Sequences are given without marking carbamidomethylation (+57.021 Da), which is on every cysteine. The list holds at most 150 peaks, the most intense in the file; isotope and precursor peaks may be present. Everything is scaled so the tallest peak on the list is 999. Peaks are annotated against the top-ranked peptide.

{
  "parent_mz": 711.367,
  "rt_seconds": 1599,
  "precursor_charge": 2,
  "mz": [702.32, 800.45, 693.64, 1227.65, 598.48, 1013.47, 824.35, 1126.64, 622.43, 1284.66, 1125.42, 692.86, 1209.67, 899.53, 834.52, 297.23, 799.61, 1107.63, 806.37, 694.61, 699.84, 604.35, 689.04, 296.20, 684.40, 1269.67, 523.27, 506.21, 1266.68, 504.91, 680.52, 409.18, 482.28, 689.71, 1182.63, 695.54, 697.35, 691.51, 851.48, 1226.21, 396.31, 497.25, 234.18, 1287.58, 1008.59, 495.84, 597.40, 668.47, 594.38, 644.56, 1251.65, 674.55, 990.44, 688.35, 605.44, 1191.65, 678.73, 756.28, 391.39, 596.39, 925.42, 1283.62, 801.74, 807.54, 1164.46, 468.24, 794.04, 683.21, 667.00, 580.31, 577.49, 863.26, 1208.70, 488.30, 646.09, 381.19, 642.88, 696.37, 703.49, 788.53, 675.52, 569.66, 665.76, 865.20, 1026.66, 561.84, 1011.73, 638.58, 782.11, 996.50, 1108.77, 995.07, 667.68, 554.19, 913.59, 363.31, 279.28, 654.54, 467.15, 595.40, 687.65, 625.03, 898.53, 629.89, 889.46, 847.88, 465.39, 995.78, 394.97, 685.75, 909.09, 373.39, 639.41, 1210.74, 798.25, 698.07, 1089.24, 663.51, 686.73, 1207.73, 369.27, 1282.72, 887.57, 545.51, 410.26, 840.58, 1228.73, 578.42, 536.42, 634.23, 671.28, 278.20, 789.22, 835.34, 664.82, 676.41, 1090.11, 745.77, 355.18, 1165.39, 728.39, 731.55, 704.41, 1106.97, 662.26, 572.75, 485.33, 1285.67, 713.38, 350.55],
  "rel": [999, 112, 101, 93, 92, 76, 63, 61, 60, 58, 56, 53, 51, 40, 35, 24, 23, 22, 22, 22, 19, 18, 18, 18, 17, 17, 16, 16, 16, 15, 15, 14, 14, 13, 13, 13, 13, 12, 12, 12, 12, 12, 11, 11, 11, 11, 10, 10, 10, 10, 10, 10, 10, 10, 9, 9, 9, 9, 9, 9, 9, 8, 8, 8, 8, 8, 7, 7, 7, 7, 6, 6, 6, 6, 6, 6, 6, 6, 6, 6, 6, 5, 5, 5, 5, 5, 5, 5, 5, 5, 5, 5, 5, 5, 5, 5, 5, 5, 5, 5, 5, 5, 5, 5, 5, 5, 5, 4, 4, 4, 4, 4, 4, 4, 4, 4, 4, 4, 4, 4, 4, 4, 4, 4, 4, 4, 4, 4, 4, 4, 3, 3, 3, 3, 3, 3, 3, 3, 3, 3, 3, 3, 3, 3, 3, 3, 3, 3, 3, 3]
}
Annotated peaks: 297.23: y3 +GSK[Label:13C(6)]; 598.48: y6 +TTV; 800.45: y8 +SD; 899.53: y9 +V; 1013.47: y10 +N; 1126.64: y11 +L; 1227.65: y12 +T; 1284.66: y13 +G; 622.43: b6; 824.35: b8 +SD; 1209.67: y12-H2O; 806.37: b8-H2O; 1107.63: b11-H2O; 702.32: precursor-H2O(2+); 807.54: b8-H2O 13C; 1108.77: b11-H2O 13C; 1210.74: y12-H2O 13C; 1228.73: y12 13C; 1285.67: y13 13C
Best hit: HGTLNVSDTTVGSK[Label:13C(6)] (99%)
Molecular formula: C52[13C]6H98N18O23; Theoretical neutral mass: 1420.7254 Da; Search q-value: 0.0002; Protein's organism: Mus musculus; Observed mass: 1420.719 Da; Order taken from the database: S7-D8, T9-V11, G12-K14

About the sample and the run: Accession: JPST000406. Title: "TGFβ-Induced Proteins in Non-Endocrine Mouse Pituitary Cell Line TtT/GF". The sample material stems from Mus musculus. Experimental condition: strain: TtT/GF; material: cultured cells; silac mix: vehicle (light) and TGFβ (heavy); fraction: fraction 12. The peptides result from digestion with trypsin. MS/MS acquired on LTQ Orbitrap. MS2 resolution: low (0.5 m/z tolerance).